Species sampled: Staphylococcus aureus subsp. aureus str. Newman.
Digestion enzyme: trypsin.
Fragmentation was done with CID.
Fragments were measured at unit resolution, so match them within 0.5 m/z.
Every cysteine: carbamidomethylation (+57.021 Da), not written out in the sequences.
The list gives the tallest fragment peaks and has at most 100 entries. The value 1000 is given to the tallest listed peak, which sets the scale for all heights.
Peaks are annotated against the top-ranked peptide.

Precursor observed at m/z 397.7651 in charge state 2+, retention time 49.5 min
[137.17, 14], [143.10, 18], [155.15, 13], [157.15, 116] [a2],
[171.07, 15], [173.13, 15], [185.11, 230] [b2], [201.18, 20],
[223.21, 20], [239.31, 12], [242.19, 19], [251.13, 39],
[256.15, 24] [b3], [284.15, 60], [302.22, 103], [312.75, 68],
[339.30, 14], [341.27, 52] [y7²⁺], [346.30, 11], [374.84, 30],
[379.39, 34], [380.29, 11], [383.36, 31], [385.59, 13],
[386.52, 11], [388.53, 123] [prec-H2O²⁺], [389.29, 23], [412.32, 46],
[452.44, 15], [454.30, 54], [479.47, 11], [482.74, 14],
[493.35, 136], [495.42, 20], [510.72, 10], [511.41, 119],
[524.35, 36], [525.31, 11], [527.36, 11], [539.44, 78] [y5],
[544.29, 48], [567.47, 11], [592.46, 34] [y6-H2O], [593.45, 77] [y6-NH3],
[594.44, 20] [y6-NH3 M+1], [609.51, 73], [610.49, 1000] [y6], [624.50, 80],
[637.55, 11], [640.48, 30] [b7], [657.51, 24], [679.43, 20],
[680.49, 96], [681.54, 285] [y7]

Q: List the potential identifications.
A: IAASLALK(+8)
Match confidence: secure

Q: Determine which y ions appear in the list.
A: y5, y6 and y7.

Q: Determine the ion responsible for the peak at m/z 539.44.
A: You are looking at y5 at m/z 539.44, which corresponds to the last 5 residues (SLALK), charge 1+.

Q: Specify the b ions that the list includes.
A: b2, b3 and b7.

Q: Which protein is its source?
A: Elongation factor G (fusA, A6QEJ9), residues 583 to 590.